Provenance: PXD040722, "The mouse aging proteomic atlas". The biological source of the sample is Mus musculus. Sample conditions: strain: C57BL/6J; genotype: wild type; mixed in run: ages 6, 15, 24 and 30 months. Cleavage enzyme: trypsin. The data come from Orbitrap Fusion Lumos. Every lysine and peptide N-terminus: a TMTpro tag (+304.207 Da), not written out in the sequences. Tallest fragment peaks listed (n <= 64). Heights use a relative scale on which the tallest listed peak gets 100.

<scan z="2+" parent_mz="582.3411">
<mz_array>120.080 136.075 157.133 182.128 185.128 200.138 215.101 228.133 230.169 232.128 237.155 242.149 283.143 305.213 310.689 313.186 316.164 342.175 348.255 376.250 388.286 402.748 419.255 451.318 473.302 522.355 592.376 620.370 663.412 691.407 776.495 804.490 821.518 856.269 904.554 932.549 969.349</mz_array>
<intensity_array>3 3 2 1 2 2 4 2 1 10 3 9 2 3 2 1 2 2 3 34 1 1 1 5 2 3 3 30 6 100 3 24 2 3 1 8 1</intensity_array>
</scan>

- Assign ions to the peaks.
  232.128,y2
376.250,b1
473.302,b2
620.370,b3
691.407,b4
804.490,b5
932.549,b6
215.101,y2-NH3
342.175,y3-H2O
348.255,a1
592.376,a3
663.412,a4
776.495,a5
904.554,a6
157.133,AL-CO internal
185.128,AL internal
200.138,QV-CO internal
228.133,QV internal
242.149,LQ internal
313.186,ALQ internal
316.164,PFA internal
120.080,imm(F)
305.213,whole tag

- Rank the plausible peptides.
  * APFALQVN - 99%